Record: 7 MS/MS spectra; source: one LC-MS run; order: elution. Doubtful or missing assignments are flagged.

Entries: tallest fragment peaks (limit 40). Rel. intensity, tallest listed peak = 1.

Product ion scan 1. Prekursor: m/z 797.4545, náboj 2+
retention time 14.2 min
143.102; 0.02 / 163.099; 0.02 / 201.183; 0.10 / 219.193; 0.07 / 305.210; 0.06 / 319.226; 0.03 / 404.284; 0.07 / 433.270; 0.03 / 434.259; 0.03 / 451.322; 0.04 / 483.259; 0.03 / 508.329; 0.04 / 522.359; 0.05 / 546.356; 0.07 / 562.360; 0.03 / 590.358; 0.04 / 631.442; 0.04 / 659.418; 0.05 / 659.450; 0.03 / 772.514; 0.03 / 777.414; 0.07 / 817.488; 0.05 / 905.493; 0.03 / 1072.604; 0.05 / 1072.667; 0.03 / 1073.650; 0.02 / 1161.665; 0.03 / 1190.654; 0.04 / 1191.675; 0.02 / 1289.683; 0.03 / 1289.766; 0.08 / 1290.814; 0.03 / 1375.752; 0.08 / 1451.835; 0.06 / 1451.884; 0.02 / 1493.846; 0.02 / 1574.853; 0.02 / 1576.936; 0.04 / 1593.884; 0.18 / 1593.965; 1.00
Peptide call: [iTRAQ8plex]-VWVQPGDGK[iTRAQ8plex]
Match probability: 0.90
Theoretical neutral mass: 1592.9136 Da
Intensity explained: 10%
Peaks accounted for:
143.102; 0.02 (?) / 163.099; 0.02 (?) / 201.183; 0.10 (?) / 219.193; 0.07 (?) / 305.210; 0.06 (?) / 319.226; 0.03 (?) / 404.284; 0.07 (b1) / 433.270; 0.03 (?) / 434.259; 0.03 (?) / 451.322; 0.04 (y1) / 483.259; 0.03 (?) / 508.329; 0.04 (?) / 522.359; 0.05 (?) / 546.356; 0.07 (?) / 562.360; 0.03 (a2) / 590.358; 0.04 (b2) / 631.442; 0.04 (?) / 659.418; 0.05 (?) / 659.450; 0.03 (?) / 772.514; 0.03 (?) / 777.414; 0.07 (?) / 817.488; 0.05 (b4) / 905.493; 0.03 (y6) / 1072.604; 0.05 (?) / 1072.667; 0.03 (?) / 1073.650; 0.02 (?) / 1161.665; 0.03 (?) / 1190.654; 0.04 (y8) / 1191.675; 0.02 (?) / 1289.683; 0.03 (?) / 1289.766; 0.08 (?) / 1290.814; 0.03 (?) / 1375.752; 0.08 (?) / 1451.835; 0.06 (?) / 1451.884; 0.02 (?) / 1493.846; 0.02 (?) / 1574.853; 0.02 (?) / 1576.936; 0.04 (?) / 1593.884; 0.18 (?) / 1593.965; 1.00 (?)

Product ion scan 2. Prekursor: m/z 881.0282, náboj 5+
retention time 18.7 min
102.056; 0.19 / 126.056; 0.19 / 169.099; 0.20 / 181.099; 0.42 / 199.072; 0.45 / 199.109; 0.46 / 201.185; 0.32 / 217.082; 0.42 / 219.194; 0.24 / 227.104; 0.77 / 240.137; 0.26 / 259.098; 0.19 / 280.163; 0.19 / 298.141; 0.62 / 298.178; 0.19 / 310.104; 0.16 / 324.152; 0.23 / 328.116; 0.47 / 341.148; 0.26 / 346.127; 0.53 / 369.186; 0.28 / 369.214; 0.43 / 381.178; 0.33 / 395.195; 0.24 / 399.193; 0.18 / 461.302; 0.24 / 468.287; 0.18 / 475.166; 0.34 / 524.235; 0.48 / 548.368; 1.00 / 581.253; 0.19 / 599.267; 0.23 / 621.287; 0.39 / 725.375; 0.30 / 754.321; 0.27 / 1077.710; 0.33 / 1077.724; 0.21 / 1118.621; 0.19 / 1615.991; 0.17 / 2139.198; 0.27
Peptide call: [Acetyl]-SSEEPTVAVEQPAAEPEATAEPPPEAEPENPTPK[iTRAQ8plex]PK[iTRAQ8plex]
Match probability: 0.60
Peaks accounted for:
102.056; 0.19 (a1) / 126.056; 0.19 (?) / 169.099; 0.20 (?) / 181.099; 0.42 (?) / 199.072; 0.45 (b2-18) / 199.109; 0.46 (?) / 201.185; 0.32 (?) / 217.082; 0.42 (b2) / 219.194; 0.24 (?) / 227.104; 0.77 (?) / 240.137; 0.26 (internal PAA) / 259.098; 0.19 (?) / 280.163; 0.19 (?) / 298.141; 0.62 (internal AEP) / 298.178; 0.19 (internal PTV) / 310.104; 0.16 (?) / 324.152; 0.23 (?) / 328.116; 0.47 (b3-18) / 341.148; 0.26 (internal PEN) / 346.127; 0.53 (b3) / 369.186; 0.28 (?) / 369.214; 0.43 (internal PTVA) / 381.178; 0.33 (?) / 395.195; 0.24 (internal AEPP) / 399.193; 0.18 (?) / 461.302; 0.24 (?) / 468.287; 0.18 (?) / 475.166; 0.34 (b4) / 524.235; 0.48 (internal PPEAE) / 548.368; 1.00 (y2) / 581.253; 0.19 (?) / 599.267; 0.23 (internal PEATAE) / 621.287; 0.39 (internal PPPEAE) / 725.375; 0.30 (?) / 754.321; 0.27 (b7-18) / 1077.710; 0.33 (?) / 1077.724; 0.21 (y4) / 1118.621; 0.19 (y15(2+)) / 1615.991; 0.17 (y9) / 2139.198; 0.27 (y14)

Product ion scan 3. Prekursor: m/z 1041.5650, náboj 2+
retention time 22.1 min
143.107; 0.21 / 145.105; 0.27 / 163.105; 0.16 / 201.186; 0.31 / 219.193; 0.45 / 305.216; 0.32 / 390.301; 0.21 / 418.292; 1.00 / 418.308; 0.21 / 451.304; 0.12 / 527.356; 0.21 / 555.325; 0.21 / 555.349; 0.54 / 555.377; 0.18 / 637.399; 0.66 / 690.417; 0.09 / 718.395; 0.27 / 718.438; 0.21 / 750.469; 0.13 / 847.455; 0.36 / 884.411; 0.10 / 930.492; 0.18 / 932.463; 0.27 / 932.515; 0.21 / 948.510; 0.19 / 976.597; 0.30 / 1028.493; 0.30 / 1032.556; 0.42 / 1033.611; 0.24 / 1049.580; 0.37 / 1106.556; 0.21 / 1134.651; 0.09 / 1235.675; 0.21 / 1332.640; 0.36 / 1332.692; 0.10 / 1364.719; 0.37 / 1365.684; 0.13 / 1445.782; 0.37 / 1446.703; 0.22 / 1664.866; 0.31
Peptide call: [iTRAQ8plex]-IHYETTGPEIWK[iTRAQ8plex]
Match probability: 0.99
Theoretical neutral mass: 2081.1407 Da
Intensity explained: 53%
Peaks accounted for:
143.107; 0.21 (?) / 145.105; 0.27 (?) / 163.105; 0.16 (?) / 201.186; 0.31 (?) / 219.193; 0.45 (?) / 305.216; 0.32 (?) / 390.301; 0.21 (a1) / 418.292; 1.00 (b1) / 418.308; 0.21 (?) / 451.304; 0.12 (?) / 527.356; 0.21 (a2) / 555.325; 0.21 (?) / 555.349; 0.54 (b2) / 555.377; 0.18 (?) / 637.399; 0.66 (y2) / 690.417; 0.09 (a3) / 718.395; 0.27 (?) / 718.438; 0.21 (?) / 750.469; 0.13 (y3) / 847.455; 0.36 (b4) / 884.411; 0.10 (?) / 930.492; 0.18 (b5-18) / 932.463; 0.27 (?) / 932.515; 0.21 (?) / 948.510; 0.19 (b5) / 976.597; 0.30 (?) / 1028.493; 0.30 (?) / 1032.556; 0.42 (p-18(2+)) / 1033.611; 0.24 (y6) / 1049.580; 0.37 (?) / 1106.556; 0.21 (b7) / 1134.651; 0.09 (y7) / 1235.675; 0.21 (y8) / 1332.640; 0.36 (?) / 1332.692; 0.10 (b9) / 1364.719; 0.37 (y9) / 1365.684; 0.13 (?) / 1445.782; 0.37 (b10) / 1446.703; 0.22 (?) / 1664.866; 0.31 (y11)

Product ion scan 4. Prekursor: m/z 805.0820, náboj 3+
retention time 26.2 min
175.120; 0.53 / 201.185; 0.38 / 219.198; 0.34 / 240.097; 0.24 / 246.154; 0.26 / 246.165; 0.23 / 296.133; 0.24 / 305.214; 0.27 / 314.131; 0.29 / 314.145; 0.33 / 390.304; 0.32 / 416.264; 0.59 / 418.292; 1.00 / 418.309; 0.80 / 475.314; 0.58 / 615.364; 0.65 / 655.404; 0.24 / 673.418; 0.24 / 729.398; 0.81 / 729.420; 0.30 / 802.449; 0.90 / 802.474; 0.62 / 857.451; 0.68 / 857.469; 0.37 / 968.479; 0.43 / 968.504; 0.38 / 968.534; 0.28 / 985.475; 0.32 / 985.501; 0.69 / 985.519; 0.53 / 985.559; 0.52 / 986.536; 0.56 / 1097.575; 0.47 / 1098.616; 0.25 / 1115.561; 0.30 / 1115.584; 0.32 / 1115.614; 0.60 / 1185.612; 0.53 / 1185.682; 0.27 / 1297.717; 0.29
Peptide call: [iTRAQ8plex]-IGPTEPSELSIQQNAQGLAR
Match probability: 0.99
Theoretical neutral mass: 2412.2916 Da
Intensity explained: 63%
Taxon: Arachis hypogaea
Peaks accounted for:
175.120; 0.53 (y1) / 201.185; 0.38 (?) / 219.198; 0.34 (?) / 240.097; 0.24 (?) / 246.154; 0.26 (y2) / 246.165; 0.23 (?) / 296.133; 0.24 (?) / 305.214; 0.27 (cleaved tag) / 314.131; 0.29 (internal EPS) / 314.145; 0.33 (internal QNA) / 390.304; 0.32 (a1) / 416.264; 0.59 (y4) / 418.292; 1.00 (b1) / 418.309; 0.80 (?) / 475.314; 0.58 (b2) / 615.364; 0.65 (y6) / 655.404; 0.24 (b4-18) / 673.418; 0.24 (b4) / 729.398; 0.81 (y7) / 729.420; 0.30 (?) / 802.449; 0.90 (b5) / 802.474; 0.62 (?) / 857.451; 0.68 (y8) / 857.469; 0.37 (?) / 968.479; 0.43 (y9-17) / 968.504; 0.38 (?) / 968.534; 0.28 (b7-18) / 985.475; 0.32 (?) / 985.501; 0.69 (?) / 985.519; 0.53 (y9) / 985.559; 0.52 (?) / 986.536; 0.56 (b7) / 1097.575; 0.47 (b8-18) / 1098.616; 0.25 (y10) / 1115.561; 0.30 (?) / 1115.584; 0.32 (b8) / 1115.614; 0.60 (?) / 1185.612; 0.53 (y11) / 1185.682; 0.27 (?) / 1297.717; 0.29 (b10-18)

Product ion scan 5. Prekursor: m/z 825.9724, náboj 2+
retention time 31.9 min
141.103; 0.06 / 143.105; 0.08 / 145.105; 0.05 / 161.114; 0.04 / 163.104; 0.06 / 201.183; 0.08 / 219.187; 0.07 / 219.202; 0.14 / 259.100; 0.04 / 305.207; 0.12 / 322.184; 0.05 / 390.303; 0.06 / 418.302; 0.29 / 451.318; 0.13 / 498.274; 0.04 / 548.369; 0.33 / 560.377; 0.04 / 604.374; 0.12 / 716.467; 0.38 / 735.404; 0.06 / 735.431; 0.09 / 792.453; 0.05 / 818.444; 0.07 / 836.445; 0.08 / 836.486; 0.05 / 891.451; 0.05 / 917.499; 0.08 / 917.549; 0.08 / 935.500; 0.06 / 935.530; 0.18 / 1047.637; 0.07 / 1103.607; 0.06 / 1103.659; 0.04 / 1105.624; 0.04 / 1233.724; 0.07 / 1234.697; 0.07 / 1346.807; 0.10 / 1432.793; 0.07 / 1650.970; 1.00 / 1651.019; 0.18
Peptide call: [iTRAQ8plex]-IWMTVPAPK[iTRAQ8plex]
Match probability: 0.99
Theoretical neutral mass: 1649.9788 Da
Intensity explained: 37%
Peaks accounted for:
141.103; 0.06 (?) / 143.105; 0.08 (?) / 145.105; 0.05 (?) / 161.114; 0.04 (?) / 163.104; 0.06 (?) / 201.183; 0.08 (?) / 219.187; 0.07 (?) / 219.202; 0.14 (?) / 259.100; 0.04 (?) / 305.207; 0.12 (?) / 322.184; 0.05 (?) / 390.303; 0.06 (a1) / 418.302; 0.29 (b1) / 451.318; 0.13 (y1) / 498.274; 0.04 (?) / 548.369; 0.33 (y2) / 560.377; 0.04 (?) / 604.374; 0.12 (b2) / 716.467; 0.38 (y4) / 735.404; 0.06 (b3) / 735.431; 0.09 (?) / 792.453; 0.05 (?) / 818.444; 0.07 (b4-18) / 836.445; 0.08 (?) / 836.486; 0.05 (?) / 891.451; 0.05 (?) / 917.499; 0.08 (?) / 917.549; 0.08 (?) / 935.500; 0.06 (?) / 935.530; 0.18 (b5) / 1047.637; 0.07 (y7) / 1103.607; 0.06 (b7) / 1103.659; 0.04 (?) / 1105.624; 0.04 (?) / 1233.724; 0.07 (?) / 1234.697; 0.07 (?) / 1346.807; 0.10 (?) / 1432.793; 0.07 (?) / 1650.970; 1.00 (?) / 1651.019; 0.18 (?)

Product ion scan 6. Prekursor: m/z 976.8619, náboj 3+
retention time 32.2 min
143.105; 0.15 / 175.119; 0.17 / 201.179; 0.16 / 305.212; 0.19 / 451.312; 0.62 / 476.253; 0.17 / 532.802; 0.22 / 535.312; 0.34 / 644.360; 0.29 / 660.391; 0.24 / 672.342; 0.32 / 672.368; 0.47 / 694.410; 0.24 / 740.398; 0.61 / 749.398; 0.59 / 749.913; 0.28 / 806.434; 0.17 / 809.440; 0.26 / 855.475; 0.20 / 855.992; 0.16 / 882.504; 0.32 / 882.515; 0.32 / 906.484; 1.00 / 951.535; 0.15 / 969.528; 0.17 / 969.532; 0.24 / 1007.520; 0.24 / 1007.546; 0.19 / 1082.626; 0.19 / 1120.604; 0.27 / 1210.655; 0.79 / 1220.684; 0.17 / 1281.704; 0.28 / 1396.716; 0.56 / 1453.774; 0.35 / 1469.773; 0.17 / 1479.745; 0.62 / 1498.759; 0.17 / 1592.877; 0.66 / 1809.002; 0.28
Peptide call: [iTRAQ8plex]-TEHPISLQADTLVVLTPDQDK[iTRAQ8plex]
Match probability: 0.99
Theoretical neutral mass: 2927.6065 Da
Intensity explained: 74%
Peaks accounted for:
143.105; 0.15 (?) / 175.119; 0.17 (?) / 201.179; 0.16 (?) / 305.212; 0.19 (cleaved tag) / 451.312; 0.62 (y1) / 476.253; 0.17 (?) / 532.802; 0.22 (b7-18(2+)) / 535.312; 0.34 (b2) / 644.360; 0.29 (a3) / 660.391; 0.24 (?) / 672.342; 0.32 (?) / 672.368; 0.47 (b3) / 694.410; 0.24 (y3) / 740.398; 0.61 (b11-18(2+)) / 749.398; 0.59 (b11(2+)) / 749.913; 0.28 (?) / 806.434; 0.17 (?) / 809.440; 0.26 (y4) / 855.475; 0.20 (b13(2+)) / 855.992; 0.16 (?) / 882.504; 0.32 (b5) / 882.515; 0.32 (?) / 906.484; 1.00 (y5) / 951.535; 0.15 (b6-18) / 969.528; 0.17 (?) / 969.532; 0.24 (b6) / 1007.520; 0.24 (y6) / 1007.546; 0.19 (?) / 1082.626; 0.19 (b7) / 1120.604; 0.27 (y7) / 1210.655; 0.79 (b8) / 1220.684; 0.17 (?) / 1281.704; 0.28 (b9) / 1396.716; 0.56 (b10) / 1453.774; 0.35 (?) / 1469.773; 0.17 (?) / 1479.745; 0.62 (b11-18) / 1498.759; 0.17 (?) / 1592.877; 0.66 (b12-18) / 1809.002; 0.28 (b14)

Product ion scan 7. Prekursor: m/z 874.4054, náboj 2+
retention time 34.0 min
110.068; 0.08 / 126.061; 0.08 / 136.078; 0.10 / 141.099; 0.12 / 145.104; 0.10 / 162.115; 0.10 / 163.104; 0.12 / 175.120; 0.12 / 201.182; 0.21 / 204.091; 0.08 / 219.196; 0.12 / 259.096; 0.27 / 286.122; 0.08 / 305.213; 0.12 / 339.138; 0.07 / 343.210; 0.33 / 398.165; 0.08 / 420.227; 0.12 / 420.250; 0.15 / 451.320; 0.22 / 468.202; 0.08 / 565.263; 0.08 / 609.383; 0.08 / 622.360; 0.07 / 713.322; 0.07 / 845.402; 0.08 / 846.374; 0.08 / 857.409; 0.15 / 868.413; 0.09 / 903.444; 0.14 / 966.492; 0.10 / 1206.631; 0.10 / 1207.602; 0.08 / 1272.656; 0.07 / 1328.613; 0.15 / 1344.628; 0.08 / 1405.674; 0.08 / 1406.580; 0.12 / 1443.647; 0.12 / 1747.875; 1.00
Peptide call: [iTRAQ8plex]-DFYDMLSNDPAR
Match probability: 0.90
Theoretical neutral mass: 1746.8190 Da
Intensity explained: 21%
Peaks accounted for:
110.068; 0.08 (?) / 126.061; 0.08 (?) / 136.078; 0.10 (imm Y) / 141.099; 0.12 (?) / 145.104; 0.10 (?) / 162.115; 0.10 (?) / 163.104; 0.12 (?) / 175.120; 0.12 (y1) / 201.182; 0.21 (?) / 204.091; 0.08 (?) / 219.196; 0.12 (?) / 259.096; 0.27 (?) / 286.122; 0.08 (?) / 305.213; 0.12 (cleaved tag) / 339.138; 0.07 (?) / 343.210; 0.33 (y3) / 398.165; 0.08 (?) / 420.227; 0.12 (?) / 420.250; 0.15 (b1) / 451.320; 0.22 (?) / 468.202; 0.08 (?) / 565.263; 0.08 (?) / 609.383; 0.08 (?) / 622.360; 0.07 (?) / 713.322; 0.07 (?) / 845.402; 0.08 (b4) / 846.374; 0.08 (?) / 857.409; 0.15 (?) / 868.413; 0.09 (?) / 903.444; 0.14 (y8) / 966.492; 0.10 (?) / 1206.631; 0.10 (?) / 1207.602; 0.08 (?) / 1272.656; 0.07 (?) / 1328.613; 0.15 (y11) / 1344.628; 0.08 (?) / 1405.674; 0.08 (?) / 1406.580; 0.12 (?) / 1443.647; 0.12 (?) / 1747.875; 1.00 (?)

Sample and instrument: Species sampled: Arachis hypogaea. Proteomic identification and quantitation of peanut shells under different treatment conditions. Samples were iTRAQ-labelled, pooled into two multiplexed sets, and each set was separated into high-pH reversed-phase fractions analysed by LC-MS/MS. Sample conditions: run type: fraction series; material: shell; extract: high-pH reversed-phase peptide fraction; itraq channels: mixed treatment conditions. The peptides come from proteins digested with trypsin. MS used: TripleTOF 5600.